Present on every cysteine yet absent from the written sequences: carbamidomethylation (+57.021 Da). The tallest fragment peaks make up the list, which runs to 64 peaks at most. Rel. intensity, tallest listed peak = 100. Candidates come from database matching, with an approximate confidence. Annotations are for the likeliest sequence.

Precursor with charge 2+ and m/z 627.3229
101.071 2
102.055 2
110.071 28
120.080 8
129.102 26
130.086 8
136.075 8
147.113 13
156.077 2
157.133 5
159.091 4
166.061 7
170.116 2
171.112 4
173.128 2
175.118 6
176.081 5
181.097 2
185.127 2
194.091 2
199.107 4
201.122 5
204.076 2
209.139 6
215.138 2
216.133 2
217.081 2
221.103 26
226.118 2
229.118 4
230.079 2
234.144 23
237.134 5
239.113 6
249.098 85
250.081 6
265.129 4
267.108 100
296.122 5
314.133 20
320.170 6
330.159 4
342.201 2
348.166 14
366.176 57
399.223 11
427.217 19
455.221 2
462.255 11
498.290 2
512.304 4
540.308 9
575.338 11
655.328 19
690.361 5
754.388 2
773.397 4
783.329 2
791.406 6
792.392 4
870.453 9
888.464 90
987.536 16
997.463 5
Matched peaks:
b2	267.108
y8	888.464
b2-H2O	249.098
b3	366.176
immonium H	110.071
y1-H2O	129.102
y2	234.144
internal PTD	314.133
internal PTDL	427.217
internal PTDLLD	655.328
y9	987.536
b3-H2O	348.166
y1	147.113
y4	462.255
y5	575.338
y8-H2O	870.453
y1-NH3	130.086
internal HV-CO	209.139
a2	239.113
y7	791.406
internal PTD-H2O	296.122
internal DL-CO	201.122
y6	690.361
internal HV	237.134
internal DL	229.118
b7	792.392
internal PT-CO	171.112
internal PT	199.107
y7-H2O	773.397
y2-H2O	216.133
a1	102.055
internal TD	217.081
internal PT-H2O	181.097
internal DLL	342.201
Proposed peptide: EHVPTDLLDSK
Assignment confidence: 99%
PTMs: none; Chemical formula: C54H88N14O20; Calculated mass: 1252.6299 Da; Error: +1.0 ppm; Explained intensity: 81%; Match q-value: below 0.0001; Observed mass: 1252.631 Da

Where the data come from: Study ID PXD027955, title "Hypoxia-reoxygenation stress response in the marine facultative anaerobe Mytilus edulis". Sampled organism(s): Mytilus edulis. Experimental condition: material: digestive gland mitochondria; extract: phosphoprotein enrichment; treatment: hypoxia-reoxygenation (10 min anoxia, 15 min reoxygenation). The proteins underwent trypsin digestion. Analysis was carried out on Q Exactive.